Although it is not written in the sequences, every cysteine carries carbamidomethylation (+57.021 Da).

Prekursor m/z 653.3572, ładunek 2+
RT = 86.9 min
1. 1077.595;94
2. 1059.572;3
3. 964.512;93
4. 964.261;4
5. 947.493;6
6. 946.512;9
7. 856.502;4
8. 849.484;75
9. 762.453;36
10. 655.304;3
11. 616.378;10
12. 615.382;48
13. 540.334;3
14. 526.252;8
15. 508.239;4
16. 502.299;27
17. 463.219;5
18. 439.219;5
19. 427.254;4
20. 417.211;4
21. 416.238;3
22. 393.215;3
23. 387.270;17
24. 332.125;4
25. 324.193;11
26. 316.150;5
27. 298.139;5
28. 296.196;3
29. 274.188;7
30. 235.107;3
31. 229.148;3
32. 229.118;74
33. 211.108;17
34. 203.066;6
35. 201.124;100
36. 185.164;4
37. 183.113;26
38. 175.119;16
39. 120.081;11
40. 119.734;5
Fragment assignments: 175.119: y1, 274.188: y2, 387.270: y3, 502.299: y4, 615.382: y5, 762.453: y6, 849.484: y7, 964.512: y8, 1077.595: y9, 229.118: b2, 416.238: y7-H2O(2+), 947.493: y8-NH3, 211.108: b2-H2O, 324.193: b3-H2O, 439.219: b4-H2O, 526.252: b5-H2O, 201.124: a2, 203.066: internal DS, 235.107: internal SF, 298.139: internal LDS-H2O, 316.150: internal LDS, 463.219: internal LDSF, 120.081: F immonium
Possible peptides:
#1 EVLDSFLDLVR - 99%
Matched intensity: 88%; Bonds covered: 9 of 10; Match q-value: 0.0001; Species: Mus musculus; Measured neutral mass: 1304.700 Da; Order not shown by the fragments: E1-V2

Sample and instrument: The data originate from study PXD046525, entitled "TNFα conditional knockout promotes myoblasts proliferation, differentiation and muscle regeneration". In terms of species, the sample is from Mus musculus. Sample conditions: material: primary myoblasts; genotype: floxed control (Tnf flox); time: 2 days differentiation; extract: cytoplasmic protein fraction. The protease here was trypsin. Recorded with HCD fragmentation (instrument: Orbitrap Exploris 480).